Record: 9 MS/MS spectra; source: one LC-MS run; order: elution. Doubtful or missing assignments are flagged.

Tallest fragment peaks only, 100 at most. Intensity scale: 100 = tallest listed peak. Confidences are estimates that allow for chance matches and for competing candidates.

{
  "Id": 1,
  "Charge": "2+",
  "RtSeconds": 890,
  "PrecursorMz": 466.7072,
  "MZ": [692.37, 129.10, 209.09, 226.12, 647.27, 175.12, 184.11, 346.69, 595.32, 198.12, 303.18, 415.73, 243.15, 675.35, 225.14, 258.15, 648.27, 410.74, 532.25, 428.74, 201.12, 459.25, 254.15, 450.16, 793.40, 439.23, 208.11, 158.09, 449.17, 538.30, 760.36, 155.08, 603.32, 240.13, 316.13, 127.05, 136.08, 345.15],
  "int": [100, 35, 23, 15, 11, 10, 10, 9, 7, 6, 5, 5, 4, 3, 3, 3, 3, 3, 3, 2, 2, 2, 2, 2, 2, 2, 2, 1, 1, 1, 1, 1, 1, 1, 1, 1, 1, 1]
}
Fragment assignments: 175.12 [y1], 303.18 [y2], 532.25 [y4], 647.27 [y5], 760.36 [y6], 158.09 [y1-17], 258.15 [a3]
Interpretation: GN[Deamidated]IDNDQR - fairly confident
PTMs: deamidation on N2 | Error: +0.3 ppm | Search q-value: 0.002 | Protein match: Anaphylatoxin-like domain-containing protein (LOC127354389, A0A8C4HNA4) | Order taken from the database: G1-N2, N5-D6

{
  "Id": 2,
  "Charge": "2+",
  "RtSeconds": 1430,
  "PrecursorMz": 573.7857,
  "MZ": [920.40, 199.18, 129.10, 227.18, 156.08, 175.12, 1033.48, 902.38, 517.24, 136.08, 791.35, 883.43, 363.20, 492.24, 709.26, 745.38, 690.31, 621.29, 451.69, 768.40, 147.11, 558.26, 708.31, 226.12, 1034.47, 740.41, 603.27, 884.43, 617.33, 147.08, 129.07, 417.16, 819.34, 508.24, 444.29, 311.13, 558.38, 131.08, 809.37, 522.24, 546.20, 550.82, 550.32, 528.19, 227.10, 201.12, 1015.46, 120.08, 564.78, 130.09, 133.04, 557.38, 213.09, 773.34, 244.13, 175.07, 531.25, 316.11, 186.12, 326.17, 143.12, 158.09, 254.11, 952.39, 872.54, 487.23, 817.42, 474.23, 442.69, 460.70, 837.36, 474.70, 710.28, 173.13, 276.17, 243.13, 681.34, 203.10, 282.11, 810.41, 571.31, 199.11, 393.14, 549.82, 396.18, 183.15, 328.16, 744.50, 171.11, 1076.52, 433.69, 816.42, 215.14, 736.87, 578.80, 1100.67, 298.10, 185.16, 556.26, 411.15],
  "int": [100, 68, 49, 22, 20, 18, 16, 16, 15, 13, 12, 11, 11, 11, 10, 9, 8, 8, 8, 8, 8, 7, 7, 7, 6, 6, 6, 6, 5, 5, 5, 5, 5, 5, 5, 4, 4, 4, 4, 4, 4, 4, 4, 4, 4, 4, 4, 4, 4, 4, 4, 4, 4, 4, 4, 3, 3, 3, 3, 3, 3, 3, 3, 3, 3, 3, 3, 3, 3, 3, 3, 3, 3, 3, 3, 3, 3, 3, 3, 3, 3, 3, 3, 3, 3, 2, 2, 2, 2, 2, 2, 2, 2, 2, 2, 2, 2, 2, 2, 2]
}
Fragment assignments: none made
Interpretation: unknown

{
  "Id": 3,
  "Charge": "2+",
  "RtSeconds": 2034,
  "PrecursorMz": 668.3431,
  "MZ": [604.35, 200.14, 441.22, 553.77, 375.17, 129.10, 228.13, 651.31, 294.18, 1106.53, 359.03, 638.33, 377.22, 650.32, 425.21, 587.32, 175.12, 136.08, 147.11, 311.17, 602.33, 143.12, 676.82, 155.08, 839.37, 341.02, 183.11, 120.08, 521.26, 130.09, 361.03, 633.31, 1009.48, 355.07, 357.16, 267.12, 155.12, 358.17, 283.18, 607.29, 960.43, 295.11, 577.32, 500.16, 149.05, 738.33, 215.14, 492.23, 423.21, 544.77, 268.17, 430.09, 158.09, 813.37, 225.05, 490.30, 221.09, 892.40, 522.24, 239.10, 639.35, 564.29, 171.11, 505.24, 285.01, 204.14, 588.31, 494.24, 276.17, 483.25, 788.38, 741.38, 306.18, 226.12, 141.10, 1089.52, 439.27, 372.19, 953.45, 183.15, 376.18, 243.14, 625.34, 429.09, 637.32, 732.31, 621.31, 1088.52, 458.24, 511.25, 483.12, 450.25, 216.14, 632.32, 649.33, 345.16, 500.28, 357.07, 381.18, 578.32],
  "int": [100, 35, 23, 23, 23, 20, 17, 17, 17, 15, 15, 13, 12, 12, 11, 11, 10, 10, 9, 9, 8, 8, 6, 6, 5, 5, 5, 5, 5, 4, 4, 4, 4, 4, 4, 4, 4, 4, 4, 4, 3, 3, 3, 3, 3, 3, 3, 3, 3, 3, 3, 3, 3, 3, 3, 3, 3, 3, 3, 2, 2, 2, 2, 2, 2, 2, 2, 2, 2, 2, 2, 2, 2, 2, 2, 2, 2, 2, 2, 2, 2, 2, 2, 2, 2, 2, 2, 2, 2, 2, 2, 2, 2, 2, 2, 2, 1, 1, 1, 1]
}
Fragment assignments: 147.11 [y1], 607.29 [y5], 738.33 [y6], 839.37 [y7], 1009.48 [y9], 505.24 [y9^2+], 1106.53 [y10], 553.77 [y10^2+], 228.13 [b2], 129.10 [y1-18], 130.09 [y1-17], 1088.52 [y10-18], 544.77 [y10-18^2+], 200.14 [a2], 268.17 [LPG internal], 1089.52 [y10-18 M+1]
Interpretation: NLPGLTMC[Carbamidomethyl]KGDK picked at isotope +2 - fairly confident
PTMs: carbamidomethylation on C8 | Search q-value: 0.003 | Protein match: Hephaestin (cp, A0A8C4EIT7) | Order taken from the database: N1-L2, G4-L5, C8-D11

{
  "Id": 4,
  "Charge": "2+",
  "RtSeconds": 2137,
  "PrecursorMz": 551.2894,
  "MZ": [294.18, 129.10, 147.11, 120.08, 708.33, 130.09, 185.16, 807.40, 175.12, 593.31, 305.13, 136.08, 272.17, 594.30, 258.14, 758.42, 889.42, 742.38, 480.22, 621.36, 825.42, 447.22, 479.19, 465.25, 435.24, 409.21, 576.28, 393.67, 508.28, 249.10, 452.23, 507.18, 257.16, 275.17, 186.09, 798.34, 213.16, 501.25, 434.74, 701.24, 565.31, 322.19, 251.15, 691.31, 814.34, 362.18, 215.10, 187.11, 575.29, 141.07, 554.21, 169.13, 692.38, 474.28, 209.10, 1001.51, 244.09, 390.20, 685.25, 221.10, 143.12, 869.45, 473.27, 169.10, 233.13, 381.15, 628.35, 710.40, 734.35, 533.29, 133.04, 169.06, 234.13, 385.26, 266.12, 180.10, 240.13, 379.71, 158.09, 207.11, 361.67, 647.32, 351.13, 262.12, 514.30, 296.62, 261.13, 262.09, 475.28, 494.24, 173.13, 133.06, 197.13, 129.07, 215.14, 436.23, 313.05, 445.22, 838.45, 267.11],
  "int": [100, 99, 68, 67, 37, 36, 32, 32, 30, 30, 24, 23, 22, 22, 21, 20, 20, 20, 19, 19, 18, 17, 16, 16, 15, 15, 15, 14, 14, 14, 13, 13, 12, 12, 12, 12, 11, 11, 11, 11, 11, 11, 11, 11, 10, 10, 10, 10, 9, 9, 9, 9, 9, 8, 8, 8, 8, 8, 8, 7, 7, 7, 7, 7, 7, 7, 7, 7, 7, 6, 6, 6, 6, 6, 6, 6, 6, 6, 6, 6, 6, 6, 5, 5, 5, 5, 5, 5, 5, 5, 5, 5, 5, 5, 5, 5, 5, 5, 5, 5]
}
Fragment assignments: 147.11 [y1], 294.18 [y2], 409.21 [y3], 508.28 [y4], 621.36 [y5], 758.42 [y6], 379.71 [y6^2+], 1001.51 [y8], 501.25 [y8^2+], 215.10 [b2], 480.22 [b4], 593.31 [b5], 692.38 [b6], 807.40 [b7], 129.10 [y1-18], 130.09 [y1-17], 869.45 [y7-17], 434.74 [y7-18^2+], 575.29 [b5-18], 576.28 [b5-17], 187.11 [a2], 452.23 [a4], 565.31 [a5], 381.15 [DQH internal], 465.25 [HLVD internal], 494.24 [DQHL internal], 120.08 [immonium F], 435.24 [y7-18^2+ M+1]
Interpretation: VDQHLVDFK picked at isotope +1 - confident
PTMs: none | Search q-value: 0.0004 | Protein match: Apolipoprotein A-IV (A0A8C4DD04) | Order taken from the database: none

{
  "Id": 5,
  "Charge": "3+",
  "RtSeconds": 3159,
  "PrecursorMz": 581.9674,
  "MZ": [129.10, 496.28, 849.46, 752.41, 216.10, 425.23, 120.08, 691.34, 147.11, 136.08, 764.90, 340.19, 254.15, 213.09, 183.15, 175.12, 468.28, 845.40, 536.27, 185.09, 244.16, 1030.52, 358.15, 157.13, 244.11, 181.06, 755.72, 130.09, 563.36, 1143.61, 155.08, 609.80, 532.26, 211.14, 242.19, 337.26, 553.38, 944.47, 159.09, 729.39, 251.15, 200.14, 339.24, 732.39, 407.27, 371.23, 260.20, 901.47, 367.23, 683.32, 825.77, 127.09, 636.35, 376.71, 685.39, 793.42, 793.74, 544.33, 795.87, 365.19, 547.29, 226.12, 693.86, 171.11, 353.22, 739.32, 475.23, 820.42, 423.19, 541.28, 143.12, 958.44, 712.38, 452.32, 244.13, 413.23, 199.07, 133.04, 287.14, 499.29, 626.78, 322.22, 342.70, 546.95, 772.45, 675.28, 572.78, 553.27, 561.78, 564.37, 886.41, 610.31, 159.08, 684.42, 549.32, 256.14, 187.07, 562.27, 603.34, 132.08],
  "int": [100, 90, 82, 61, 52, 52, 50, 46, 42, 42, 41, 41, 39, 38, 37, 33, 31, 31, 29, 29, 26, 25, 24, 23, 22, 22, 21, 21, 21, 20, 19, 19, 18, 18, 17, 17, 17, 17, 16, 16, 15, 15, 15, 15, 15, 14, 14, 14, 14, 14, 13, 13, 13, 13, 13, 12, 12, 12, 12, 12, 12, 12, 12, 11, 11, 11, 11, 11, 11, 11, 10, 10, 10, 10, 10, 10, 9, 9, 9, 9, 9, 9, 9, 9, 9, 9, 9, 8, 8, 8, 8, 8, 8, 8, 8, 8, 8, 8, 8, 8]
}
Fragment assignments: 147.11 [y1], 260.20 [y2], 407.27 [y3], 544.33 [y4], 901.47 [y7], 1030.52 [y8], 1143.61 [y9], 636.35 [y10^2+], 693.86 [y11^2+], 729.39 [y12^2+], 764.90 [y13^2+], 216.10 [b2], 287.14 [b3], 129.10 [y1-18], 130.09 [y1-17], 242.19 [y2-18], 820.42 [y14-17^2+], 199.07 [b2-17], 120.08 [immonium F]
Interpretation: SQAADKLEEEVHFLK - confident
PTMs: none | Error: -2.0 ppm | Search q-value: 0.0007 | Protein match: C-type lectin domain-containing protein (LOC127366840, A0A8C4DX03) | Order taken from the database: S1-Q2, E9-V11

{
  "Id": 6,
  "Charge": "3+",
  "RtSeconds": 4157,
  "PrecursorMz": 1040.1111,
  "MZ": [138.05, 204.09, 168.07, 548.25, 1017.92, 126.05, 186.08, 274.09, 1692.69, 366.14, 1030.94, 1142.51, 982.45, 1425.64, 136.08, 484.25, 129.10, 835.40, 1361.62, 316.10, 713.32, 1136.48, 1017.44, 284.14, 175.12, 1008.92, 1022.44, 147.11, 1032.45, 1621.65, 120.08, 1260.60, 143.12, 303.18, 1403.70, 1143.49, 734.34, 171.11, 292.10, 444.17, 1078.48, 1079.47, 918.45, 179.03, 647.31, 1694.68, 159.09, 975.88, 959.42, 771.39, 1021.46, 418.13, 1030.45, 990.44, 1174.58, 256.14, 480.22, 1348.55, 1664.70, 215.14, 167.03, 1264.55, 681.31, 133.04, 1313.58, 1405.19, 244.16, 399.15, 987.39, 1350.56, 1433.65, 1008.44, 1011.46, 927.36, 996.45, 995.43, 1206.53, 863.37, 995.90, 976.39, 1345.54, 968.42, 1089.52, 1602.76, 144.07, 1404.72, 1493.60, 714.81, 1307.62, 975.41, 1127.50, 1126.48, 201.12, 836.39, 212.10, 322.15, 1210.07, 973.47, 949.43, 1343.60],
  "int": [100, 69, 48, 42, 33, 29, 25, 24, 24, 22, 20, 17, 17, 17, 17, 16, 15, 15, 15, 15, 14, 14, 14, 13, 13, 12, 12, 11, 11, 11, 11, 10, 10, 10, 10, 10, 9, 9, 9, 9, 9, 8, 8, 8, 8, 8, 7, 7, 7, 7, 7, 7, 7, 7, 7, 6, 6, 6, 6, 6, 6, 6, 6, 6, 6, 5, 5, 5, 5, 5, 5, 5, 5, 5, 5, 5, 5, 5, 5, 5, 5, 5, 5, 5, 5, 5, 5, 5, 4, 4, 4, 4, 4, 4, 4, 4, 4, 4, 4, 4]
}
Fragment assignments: 175.12 [y1], 322.15 [y2], 548.25 [y4], 647.31 [y5], 734.34 [y6], 835.40 [y7], 982.45 [y8], 1142.51 [y9], 1425.64 [y11], 713.32 [y11^2+], 1126.48 [y19^2+], 1206.53 [y20^2+], 171.11 [b2], 1022.44 [b8], 1136.48 [b9], 1348.55 [b11], 1621.65 [b14], 1692.69 [b15], 484.25 [y4-64], 143.12 [a2], 1664.70 [a15], 444.17 [PWC[Carbamidomethyl] internal], 120.08 [immonium F], 133.04 [immonium C(cam)], 136.08 [immonium Y], 159.09 [immonium W]
Interpretation: GLEENYC[Carbamidomethyl]RNPDGSEAPWC[Carbamidomethyl]FTSVPEM[Oxidation]R picked at isotope +1 - confident
PTMs: carbamidomethylation on C7, carbamidomethylation on C18 and oxidation on M25 | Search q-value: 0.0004 | Protein match: Macrophage stimulating 1 (mst1, A0A8P4K5J9) | Order taken from the database: G1-L2, E3-Y6, P10-D11, G12-E14, P16-W17, P23-E24

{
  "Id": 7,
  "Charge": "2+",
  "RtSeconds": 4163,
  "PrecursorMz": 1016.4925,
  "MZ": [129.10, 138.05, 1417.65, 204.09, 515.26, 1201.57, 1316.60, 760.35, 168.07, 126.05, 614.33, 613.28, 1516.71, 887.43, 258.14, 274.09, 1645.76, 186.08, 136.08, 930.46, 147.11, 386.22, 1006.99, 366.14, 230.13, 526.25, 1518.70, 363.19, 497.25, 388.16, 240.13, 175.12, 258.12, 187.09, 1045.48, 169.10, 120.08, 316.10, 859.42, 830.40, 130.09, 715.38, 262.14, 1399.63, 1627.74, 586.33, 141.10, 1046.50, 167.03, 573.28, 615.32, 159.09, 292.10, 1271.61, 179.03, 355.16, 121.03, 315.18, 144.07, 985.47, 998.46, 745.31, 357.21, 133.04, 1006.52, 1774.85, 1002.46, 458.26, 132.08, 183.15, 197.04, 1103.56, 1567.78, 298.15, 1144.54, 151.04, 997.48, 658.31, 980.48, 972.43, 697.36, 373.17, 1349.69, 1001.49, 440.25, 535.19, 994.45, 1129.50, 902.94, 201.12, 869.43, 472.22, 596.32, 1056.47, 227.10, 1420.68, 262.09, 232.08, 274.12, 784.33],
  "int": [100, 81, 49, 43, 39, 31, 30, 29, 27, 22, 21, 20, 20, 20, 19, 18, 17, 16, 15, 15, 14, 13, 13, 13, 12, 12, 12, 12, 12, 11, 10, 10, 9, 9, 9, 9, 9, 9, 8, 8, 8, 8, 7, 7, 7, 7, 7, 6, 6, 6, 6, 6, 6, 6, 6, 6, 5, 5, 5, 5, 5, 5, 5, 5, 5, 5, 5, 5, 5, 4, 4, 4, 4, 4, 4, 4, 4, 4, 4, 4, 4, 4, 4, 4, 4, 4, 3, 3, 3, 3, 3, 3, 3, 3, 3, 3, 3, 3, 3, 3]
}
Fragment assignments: 147.11 [y1], 262.14 [y2], 363.19 [y3], 526.25 [y4], 613.28 [y5], 760.35 [y6], 859.42 [y7], 930.46 [y8], 1045.48 [y9], 1144.54 [y10], 1201.57 [y11], 1316.60 [y12], 1417.65 [y13], 1516.71 [y14], 1645.76 [y15], 980.48 [y17^2+], 258.12 [b2], 386.22 [b3], 515.26 [b4], 614.33 [b5], 715.38 [b6], 830.40 [b7], 887.43 [b8], 129.10 [y1-18], 130.09 [y1-17], 1399.63 [y13-18], 1627.74 [y15-18], 497.25 [b4-18], 596.32 [b5-18], 697.36 [b6-18], 230.13 [a2], 586.33 [a5], 1006.99 [prec-18^2+], 201.12 [VT internal], 240.13 [KE-18 internal], 258.14 [KE internal], 357.21 [KEV internal], 373.17 [VTN[Deamidated]G internal], 458.26 [KEVT internal], 120.08 [immonium F], 136.08 [immonium Y], 159.09 [immonium W]
Interpretation: AWKEVTN[Deamidated]GVDAVFSYTDK picked at isotope +1 - fairly confident
PTMs: deamidation on N7 | Order taken from the database: none

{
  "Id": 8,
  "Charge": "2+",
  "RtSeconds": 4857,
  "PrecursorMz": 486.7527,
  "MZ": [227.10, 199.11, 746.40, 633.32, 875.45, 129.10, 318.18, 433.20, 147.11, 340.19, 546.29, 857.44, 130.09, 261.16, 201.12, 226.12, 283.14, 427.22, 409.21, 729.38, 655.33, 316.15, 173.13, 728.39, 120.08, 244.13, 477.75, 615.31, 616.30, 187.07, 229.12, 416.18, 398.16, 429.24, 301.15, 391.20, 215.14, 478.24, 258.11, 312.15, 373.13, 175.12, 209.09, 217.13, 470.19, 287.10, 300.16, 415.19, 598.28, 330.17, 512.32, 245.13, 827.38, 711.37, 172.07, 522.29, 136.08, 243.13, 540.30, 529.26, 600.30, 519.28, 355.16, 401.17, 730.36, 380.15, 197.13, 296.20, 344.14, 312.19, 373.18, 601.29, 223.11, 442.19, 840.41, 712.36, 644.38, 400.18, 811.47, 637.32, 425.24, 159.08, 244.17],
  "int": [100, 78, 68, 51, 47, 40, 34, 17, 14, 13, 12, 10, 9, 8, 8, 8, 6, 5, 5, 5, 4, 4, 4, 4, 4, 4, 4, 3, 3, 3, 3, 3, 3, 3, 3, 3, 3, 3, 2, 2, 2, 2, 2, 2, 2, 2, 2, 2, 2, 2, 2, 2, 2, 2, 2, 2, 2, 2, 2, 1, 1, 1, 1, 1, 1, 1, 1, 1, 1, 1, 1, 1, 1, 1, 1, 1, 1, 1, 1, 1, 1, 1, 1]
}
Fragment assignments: 147.11 [y1], 261.16 [y2], 318.18 [y3], 433.20 [y4], 546.29 [y5], 633.32 [y6], 746.40 [y7], 875.45 [y8], 227.10 [b2], 340.19 [b3], 427.22 [b4], 540.30 [b5], 655.33 [b6], 129.10 [y1-18], 130.09 [y1-17], 244.13 [y2-17], 301.15 [y3-17], 415.19 [y4-18], 416.18 [y4-17], 529.26 [y5-17], 615.31 [y6-18], 616.30 [y6-17], 728.39 [y7-18], 729.38 [y7-17], 857.44 [y8-18], 209.09 [b2-18], 409.21 [b4-18], 522.29 [b5-18], 637.32 [b6-18], 199.11 [a2], 312.19 [a3], 477.75 [prec-18^2+], 478.24 [prec-17^2+], 172.07 [GN internal], 173.13 [IS-28 internal], 201.12 [IS internal], 215.14 [EI-28 internal], 229.12 [LD internal], 243.13 [EI internal], 287.10 [DGN internal], 312.15 [EIS-18 internal], 316.15 [SLD internal], 330.17 [EIS internal], 400.18 [LDGN internal], 429.24 [ISLD internal]
Interpretation: PEISLDGNK - confident
PTMs: none | Error: -1.6 ppm | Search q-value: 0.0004 | Protein match: Prothrombin (f2, A0A8C4GZK5) | Order taken from the database: none

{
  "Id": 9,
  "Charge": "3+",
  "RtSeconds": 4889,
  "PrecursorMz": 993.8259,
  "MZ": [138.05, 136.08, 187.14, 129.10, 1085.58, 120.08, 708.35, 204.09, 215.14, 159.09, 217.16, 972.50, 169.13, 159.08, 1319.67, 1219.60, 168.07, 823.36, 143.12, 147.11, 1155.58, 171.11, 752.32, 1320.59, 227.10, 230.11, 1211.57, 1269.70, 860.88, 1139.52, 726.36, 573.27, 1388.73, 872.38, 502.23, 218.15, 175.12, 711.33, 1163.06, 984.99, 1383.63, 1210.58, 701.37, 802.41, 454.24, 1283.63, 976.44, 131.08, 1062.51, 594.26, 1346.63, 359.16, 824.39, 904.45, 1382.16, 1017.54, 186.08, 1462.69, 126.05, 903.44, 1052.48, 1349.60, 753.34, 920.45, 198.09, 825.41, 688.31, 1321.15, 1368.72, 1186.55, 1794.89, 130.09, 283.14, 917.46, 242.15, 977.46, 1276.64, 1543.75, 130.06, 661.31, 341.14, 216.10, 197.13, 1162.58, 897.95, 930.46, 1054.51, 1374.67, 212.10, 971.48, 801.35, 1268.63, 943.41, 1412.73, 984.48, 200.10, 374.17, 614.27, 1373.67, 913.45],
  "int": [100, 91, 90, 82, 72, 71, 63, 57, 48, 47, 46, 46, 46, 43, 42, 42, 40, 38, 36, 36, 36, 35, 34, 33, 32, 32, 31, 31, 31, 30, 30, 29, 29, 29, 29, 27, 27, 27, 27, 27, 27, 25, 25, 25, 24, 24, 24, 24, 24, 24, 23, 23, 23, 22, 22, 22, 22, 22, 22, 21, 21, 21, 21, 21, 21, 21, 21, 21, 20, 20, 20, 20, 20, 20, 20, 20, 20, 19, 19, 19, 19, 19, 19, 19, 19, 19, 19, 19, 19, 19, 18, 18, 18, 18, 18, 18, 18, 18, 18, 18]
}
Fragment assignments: 217.16 [y2], 1388.73 [y12], 359.16 [b4], 801.35 [b8], 872.38 [b9], 943.41 [b10], 1186.55 [b12], 1349.60 [b13], 1462.69 [b14], 860.88 [b16^2+], 1346.63 [b24^2+], 1382.16 [b25^2+], 341.14 [b4-18], 1373.67 [b25-17^2+], 129.10 [a2], 120.08 [immonium F], 136.08 [immonium Y]
Interpretation: VGDSEQGQAAKDYIEELQTKPEFQAVV - fairly confident
PTMs: none | Error: +1.7 ppm | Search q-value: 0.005 | Protein match: Apolipoprotein A-II (apoa2, A0A8P4KSP4) | Order taken from the database: V1-S4, E5-Q8, K11-D12, L17-Q24

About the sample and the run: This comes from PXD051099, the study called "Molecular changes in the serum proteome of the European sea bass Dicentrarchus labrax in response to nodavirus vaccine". Source species: Dicentrarchus labrax. Serum proteins run briefly into SDS-PAGE, excised as a single band, trypsin digested; peptides separated by reverse-phase nanoLC (Vanquish Neo) and analysed label-free on an Orbitrap Exploris 480. The sample: material: blood serum. The digesting enzyme was trypsin. Spectrometer: Orbitrap Exploris 480.